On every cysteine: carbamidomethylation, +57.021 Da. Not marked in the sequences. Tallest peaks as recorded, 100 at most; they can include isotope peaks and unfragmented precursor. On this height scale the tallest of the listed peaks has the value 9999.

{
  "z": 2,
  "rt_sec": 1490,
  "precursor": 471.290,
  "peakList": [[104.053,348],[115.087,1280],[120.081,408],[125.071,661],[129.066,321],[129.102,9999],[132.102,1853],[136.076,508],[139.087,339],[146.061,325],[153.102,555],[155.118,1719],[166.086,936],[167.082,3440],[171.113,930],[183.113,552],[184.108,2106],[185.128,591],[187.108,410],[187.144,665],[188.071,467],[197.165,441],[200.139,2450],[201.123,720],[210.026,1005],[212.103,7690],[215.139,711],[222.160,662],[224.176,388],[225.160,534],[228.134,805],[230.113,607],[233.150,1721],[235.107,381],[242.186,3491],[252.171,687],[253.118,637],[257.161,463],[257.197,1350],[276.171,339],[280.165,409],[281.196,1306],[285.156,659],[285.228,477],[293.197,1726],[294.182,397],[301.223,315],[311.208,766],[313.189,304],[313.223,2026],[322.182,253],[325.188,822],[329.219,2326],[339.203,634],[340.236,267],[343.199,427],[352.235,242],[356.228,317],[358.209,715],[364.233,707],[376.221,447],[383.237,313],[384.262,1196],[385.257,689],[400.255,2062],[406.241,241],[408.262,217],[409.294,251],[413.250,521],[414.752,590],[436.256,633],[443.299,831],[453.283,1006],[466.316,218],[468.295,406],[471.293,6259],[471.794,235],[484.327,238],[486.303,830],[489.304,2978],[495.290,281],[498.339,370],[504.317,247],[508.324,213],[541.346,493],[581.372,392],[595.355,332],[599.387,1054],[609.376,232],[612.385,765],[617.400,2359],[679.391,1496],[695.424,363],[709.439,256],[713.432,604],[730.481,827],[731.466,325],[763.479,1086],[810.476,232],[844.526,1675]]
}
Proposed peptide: PNLKKGATL
Posterior probability: 99%
Mods: none | Explained intensity: 35% | Bonds covered: 7 of 8 | Organism: Pseudomonas aeruginosa | Specificity: one end was not made by the enzyme
Annotated peaks: y1 (132.102), a2 (184.108), b2 (212.103), y2-H2O (215.139), internal GAT (230.113), y2 (233.150), internal KGA (257.161), b3 (325.188), y4-H2O (343.199), internal NLK (356.228), internal KGAT (358.209), internal KKGA (385.257), b4-NH3 (436.256), b4 (453.283), precursor++ (471.293), precursor++ isotope (471.794), internal NLKK (484.327), y5 (489.304), b5 (581.372), y6-H2O (599.387), y6 (617.400), b7 (709.439), y7 (730.481), y8 (844.526)

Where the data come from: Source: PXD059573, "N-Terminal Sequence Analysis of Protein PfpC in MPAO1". Source organism: Pseudomonas aeruginosa PAO1. A Coomassie-stained gel band of the protein PfpC from Pseudomonas aeruginosa MPAO1 was digested in-gel and analysed by LC-MS/MS. The aim was to map its N-terminal sequence and detect its degradation. Experimental condition: strain: MPAO1; extract: in-gel protease digest. Proteins were cut into peptides with chymotrypsin. Data were collected on Q Exactive HF.